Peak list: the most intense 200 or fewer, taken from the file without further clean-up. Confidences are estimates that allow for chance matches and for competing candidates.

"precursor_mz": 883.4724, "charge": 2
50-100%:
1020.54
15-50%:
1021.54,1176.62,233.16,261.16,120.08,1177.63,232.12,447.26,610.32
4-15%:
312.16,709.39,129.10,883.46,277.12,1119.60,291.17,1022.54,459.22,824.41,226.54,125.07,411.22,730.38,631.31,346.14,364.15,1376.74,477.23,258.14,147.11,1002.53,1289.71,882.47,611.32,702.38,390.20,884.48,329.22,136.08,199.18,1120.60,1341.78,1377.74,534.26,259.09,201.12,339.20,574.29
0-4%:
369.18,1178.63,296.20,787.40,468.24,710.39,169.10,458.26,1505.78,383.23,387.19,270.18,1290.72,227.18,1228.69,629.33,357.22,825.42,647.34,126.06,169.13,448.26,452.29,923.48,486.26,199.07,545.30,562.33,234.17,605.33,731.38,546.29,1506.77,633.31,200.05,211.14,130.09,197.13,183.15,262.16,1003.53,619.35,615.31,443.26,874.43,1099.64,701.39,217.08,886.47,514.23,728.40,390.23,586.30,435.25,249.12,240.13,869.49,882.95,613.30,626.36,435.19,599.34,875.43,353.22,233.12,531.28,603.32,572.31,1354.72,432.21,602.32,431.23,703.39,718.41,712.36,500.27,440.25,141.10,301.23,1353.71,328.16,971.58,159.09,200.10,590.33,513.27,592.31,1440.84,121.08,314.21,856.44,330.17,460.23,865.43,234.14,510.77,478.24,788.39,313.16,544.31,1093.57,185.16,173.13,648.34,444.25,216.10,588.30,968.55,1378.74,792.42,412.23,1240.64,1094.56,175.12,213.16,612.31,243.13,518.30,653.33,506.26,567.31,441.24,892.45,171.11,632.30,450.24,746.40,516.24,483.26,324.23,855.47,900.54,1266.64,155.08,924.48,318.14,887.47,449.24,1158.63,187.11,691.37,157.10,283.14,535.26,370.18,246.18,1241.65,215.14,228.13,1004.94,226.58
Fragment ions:
m/z 147.11: y1
m/z 234.14: y2
m/z 291.17: y3
m/z 390.23: y4
m/z 447.26: y5
m/z 610.32: y6
m/z 709.39: y7
m/z 824.41: y8
m/z 923.48: y9
m/z 1020.54: y10
m/z 510.77: y10^2+
m/z 1119.60: y11
m/z 1176.62: y12
m/z 1289.71: y13
m/z 1376.74: y14
m/z 1505.78: y15
m/z 261.16: b2
m/z 390.20: b3
m/z 477.23: b4
m/z 647.34: b6
m/z 746.40: b7
m/z 129.10: y1-H2O
m/z 130.09: y1-NH3
m/z 592.31: y6-H2O
m/z 691.37: y7-H2O
m/z 1002.53: y10-H2O
m/z 459.22: b4-H2O
m/z 572.31: b5-H2O
m/z 629.33: b6-H2O
m/z 728.40: b7-H2O
m/z 233.16: a2
m/z 449.24: a4
m/z 718.41: a7
m/z 157.10: int. GV
m/z 169.13: int. VP-CO
m/z 171.11: int. LG
m/z 173.13: int. SL-CO
m/z 197.13: int. VP
m/z 199.07: int. ES-H2O
m/z 201.12: int. SL
m/z 217.08: int. ES
m/z 240.13: int. SLG-H2O
m/z 249.12: int. FE-CO
m/z 258.14: int. SLG
m/z 270.18: int. LGV
m/z 277.12: int. FE
m/z 296.20: int. VPV
m/z 312.16: int. PVD
m/z 330.17: int. ESL
m/z 346.14: int. FES-H2O
m/z 353.22: int. GVPV
m/z 364.15: int. FES
m/z 387.19: int. ESLG
m/z 411.22: int. VPVD
m/z 435.19: int. DVYG
m/z 574.29: int. PVDVY
m/z 631.31: int. PVDVYG
m/z 120.08: Imm-F
m/z 136.08: Imm-Y
m/z 121.08: Imm-F isotope
m/z 234.17: a2 isotope
m/z 262.16: b2 isotope
m/z 313.16: int. PVD isotope
m/z 412.23: int. VPVD isotope
m/z 448.26: y5 isotope
m/z 460.23: b4-H2O isotope
m/z 478.24: b4 isotope
m/z 611.32: y6 isotope
m/z 648.34: b6 isotope
m/z 710.39: y7 isotope
m/z 825.42: y8 isotope
m/z 924.48: y9 isotope
m/z 1003.53: y10-H2O isotope
m/z 1021.54: y10 isotope
m/z 1022.54: y10 2nd isotope
m/z 1120.60: y11 isotope
m/z 1177.63: y12 isotope
m/z 1178.63: y12 2nd isotope
m/z 1290.72: y13 isotope
m/z 1377.74: y14 isotope
m/z 1378.74: y14 2nd isotope
m/z 1506.77: y15 isotope
Interpretation: LFESLGVPVDVYGVGSK [very strong, 99%]
Formula: C82H128N18O25 | Precursor mass error: +0.3 ppm | Share of listed intensity explained: 67% | Bond coverage: 15 of 16 | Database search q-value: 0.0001 | From protein: nicotinate phosphoribosyltransferase (Ferpe_1087, H9UCE9) | Taxon: Fervidobacterium pennivorans | Order not shown by the fragments: L1-F2

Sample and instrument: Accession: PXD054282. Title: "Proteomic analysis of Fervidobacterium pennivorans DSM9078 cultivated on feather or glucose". Species sampled: Fervidobacterium pennivorans DSM 9078. The sample: strain: DSM 9078; genome: CP003260. The peptides result from digestion with trypsin. Instrument | Orbitrap Exploris 480.